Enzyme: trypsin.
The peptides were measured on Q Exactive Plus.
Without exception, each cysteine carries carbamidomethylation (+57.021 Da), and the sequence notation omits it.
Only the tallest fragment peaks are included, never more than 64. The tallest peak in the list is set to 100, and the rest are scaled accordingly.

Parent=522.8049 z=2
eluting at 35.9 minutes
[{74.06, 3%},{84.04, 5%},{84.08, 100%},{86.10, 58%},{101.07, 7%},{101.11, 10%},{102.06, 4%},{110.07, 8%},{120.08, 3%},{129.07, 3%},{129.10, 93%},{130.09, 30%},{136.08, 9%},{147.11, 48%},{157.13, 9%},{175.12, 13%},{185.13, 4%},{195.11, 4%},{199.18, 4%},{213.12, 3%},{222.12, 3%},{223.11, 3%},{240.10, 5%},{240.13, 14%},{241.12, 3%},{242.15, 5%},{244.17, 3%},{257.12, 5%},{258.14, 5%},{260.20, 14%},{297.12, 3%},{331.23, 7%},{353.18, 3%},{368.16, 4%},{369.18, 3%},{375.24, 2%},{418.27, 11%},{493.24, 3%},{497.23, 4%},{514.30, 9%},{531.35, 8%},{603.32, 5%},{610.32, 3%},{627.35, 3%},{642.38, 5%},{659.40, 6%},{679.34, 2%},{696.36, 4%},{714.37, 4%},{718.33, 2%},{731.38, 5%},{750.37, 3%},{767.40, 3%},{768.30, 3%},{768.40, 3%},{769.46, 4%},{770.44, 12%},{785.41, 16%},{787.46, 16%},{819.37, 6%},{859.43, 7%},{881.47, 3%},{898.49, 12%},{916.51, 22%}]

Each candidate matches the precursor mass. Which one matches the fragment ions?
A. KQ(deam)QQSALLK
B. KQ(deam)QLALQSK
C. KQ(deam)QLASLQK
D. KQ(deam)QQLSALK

D, i.e. KQ(deam)QQLSALK. Matched b and y ions stand at 9 for A, 6 for B, 7 for C and 13 for D.

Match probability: 0.99
Assigned peaks: imm. Q-NH3 at 84.04, imm. K-NH3 at 84.08, imm. L/I at 86.10, imm. Q at 101.07, a1 at 101.11, y1-H2O at 129.10, y1-NH3 at 130.09, y1 at 147.11, int. AL-CO at 157.13, int. AL at 185.13, b2-H2O at 240.13, b2-NH3 at 241.12, int. QL at 242.15, int. QQ at 257.12, b2 at 258.14, y2 at 260.20, y3 at 331.23, b3-NH3 at 369.18, y4 at 418.27, b4-NH3 at 497.23, precursor-NH3++ at 514.30, y5 at 531.35, b5-NH3 at 610.32, b5 at 627.35, y6-NH3 at 642.38, y6 at 659.40, b6-H2O at 696.36, b6 at 714.37, b7-H2O at 767.40, b7-NH3 at 768.40, y7-H2O at 769.46, y7-NH3 at 770.44, b7 at 785.41, y7 at 787.46, b8-NH3 at 881.47, b8 at 898.49, y8 at 916.51